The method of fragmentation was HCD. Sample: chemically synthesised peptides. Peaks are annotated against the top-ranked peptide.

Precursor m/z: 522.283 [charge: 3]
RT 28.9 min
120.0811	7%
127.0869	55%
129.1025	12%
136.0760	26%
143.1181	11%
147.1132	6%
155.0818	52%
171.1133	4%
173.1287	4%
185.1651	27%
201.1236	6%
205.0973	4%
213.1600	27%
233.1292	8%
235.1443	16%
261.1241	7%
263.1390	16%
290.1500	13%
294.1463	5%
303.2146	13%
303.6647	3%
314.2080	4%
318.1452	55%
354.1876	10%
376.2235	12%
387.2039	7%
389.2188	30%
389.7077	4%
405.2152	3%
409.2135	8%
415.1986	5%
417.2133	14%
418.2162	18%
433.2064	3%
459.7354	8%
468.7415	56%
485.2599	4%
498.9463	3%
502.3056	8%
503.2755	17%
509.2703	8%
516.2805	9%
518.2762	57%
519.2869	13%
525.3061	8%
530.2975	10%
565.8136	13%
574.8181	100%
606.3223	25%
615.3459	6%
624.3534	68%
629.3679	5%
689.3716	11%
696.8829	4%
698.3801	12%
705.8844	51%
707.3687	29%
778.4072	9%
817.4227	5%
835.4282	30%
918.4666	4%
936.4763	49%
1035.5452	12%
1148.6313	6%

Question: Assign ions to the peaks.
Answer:
mz,ion
147.11,y1
303.21,y2
519.29,y4
606.32,y5
303.66,y5(2+)
707.37,y6
354.19,y6(2+)
778.41,y7
389.71,y7(2+)
835.43,y8
418.22,y8(2+)
936.48,y9
468.74,y9(2+)
1035.55,y10
518.28,y10(2+)
1148.63,y11
574.82,y11(2+)
624.35,y12(2+)
705.88,y13(2+)
503.28,y14(3+)
155.08,b2
318.15,b3
417.21,b4
530.30,b5
629.37,b6
129.10,y1-H2O
817.42,y8-H2O
409.21,y8-H2O(2+)
918.47,y9-H2O
459.74,y9-H2O(2+)
509.27,y10-H2O(2+)
565.81,y11-H2O(2+)
615.35,y12-H2O(2+)
696.88,y13-H2O(2+)
127.09,a2
290.15,a3
389.22,a4
502.31,a5
516.28,p-H2O(3+)
173.13,VT-CO internal
185.17,VL-CO internal
201.12,VT internal
213.16,VL internal
233.13,PY-CO internal
235.14,YV-CO internal
261.12,PY internal
263.14,YV internal
314.21,LVT internal
376.22,YVL internal
136.08,imm. Y

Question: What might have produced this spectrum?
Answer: GPYVLVTGATSTDRK
Est. probability: 0.99